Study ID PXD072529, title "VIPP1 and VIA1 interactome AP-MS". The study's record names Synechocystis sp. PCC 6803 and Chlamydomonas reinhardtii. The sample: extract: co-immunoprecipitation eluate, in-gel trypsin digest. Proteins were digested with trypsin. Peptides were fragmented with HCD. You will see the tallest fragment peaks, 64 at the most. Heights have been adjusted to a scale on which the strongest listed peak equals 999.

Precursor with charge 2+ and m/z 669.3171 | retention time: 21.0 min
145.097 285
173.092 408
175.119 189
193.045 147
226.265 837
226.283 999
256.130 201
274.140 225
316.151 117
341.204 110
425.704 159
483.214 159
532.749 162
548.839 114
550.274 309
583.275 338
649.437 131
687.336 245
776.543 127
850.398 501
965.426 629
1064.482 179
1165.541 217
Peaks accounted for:
145.097  a2
173.092  b2
175.119  y1
256.130  b3-H2O
274.140  b3
316.151  TVD internal
425.704  y6^2
483.214  y7^2
532.749  y8^2
550.274  y4
583.275  y9^2
687.336  y5
850.398  y6
965.426  y7
1064.482  y8
1165.541  y9
Candidate: TATVDYHSC[Carbamidomethyl]KR
Conf.: 99%
Modifications: carbamidomethylation on C9; Elemental formula: C55H88N18O19S; Intensity explained: 64%; Bonds covered: 7 of 10; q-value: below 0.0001; Source protein: 60S ribosomal protein L18a (CHLRE_01g047750v5, A8HN50); Protein's organism: Chlamydomonas reinhardtii; Order not fixed by the main ion series: T1-A2, S8-K10